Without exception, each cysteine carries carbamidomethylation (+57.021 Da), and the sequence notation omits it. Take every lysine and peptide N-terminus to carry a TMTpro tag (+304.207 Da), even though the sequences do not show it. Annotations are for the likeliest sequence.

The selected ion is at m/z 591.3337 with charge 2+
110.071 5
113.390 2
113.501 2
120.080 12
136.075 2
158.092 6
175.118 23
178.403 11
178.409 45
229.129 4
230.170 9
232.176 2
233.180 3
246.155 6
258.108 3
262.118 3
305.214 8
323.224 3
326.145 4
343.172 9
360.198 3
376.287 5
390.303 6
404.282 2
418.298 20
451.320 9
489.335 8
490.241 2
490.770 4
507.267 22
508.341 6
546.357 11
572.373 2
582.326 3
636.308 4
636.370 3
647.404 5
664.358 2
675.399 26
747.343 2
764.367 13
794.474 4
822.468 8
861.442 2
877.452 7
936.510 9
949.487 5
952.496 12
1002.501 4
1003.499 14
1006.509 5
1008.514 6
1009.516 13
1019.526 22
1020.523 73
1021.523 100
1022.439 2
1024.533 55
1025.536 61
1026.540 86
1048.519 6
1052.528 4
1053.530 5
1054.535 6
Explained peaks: 175.118 [y1 +R], 246.155 [y2 +A], 360.198 [y3 +N], 507.267 [y4 +F], 636.308 [y5 +E], 764.367 [y6 +Q], 418.298 [b1 +L], 546.357 [b2 +Q], 675.399 [b3 +E], 822.468 [b4 +F], 936.510 [b5 +N], 158.092 [y1-17], 229.129 [y2-17], 343.172 [y3-17], 490.241 [y4-17], 747.343 [y6-17], 390.303 [a1], 647.404 [a3], 794.474 [a4], 582.326 [p-18^2], 120.080 [imm(F)], 305.214 [cleaved tag]
Peptide call: LQEFNAR (confidence 0.99)
Calculated monoisotopic mass: 1180.6525 Da
Mass error: +0.3 ppm
Matched intensity: 25%
Bonds covered: 6 of 6
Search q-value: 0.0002
Protein match: Calcium/calmodulin-dependent protein kinase type IV (CAMK4, Q16566)
Observed mass: 1180.653 Da
Order not shown by the fragments: none

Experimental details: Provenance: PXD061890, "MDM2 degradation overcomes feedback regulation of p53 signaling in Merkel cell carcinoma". Sampled organism(s): Homo sapiens. The protein sample was treated with trypsin for digestion. The measurements used Orbitrap Fusion Lumos as the mass spectrometer and HCD for fragmentation.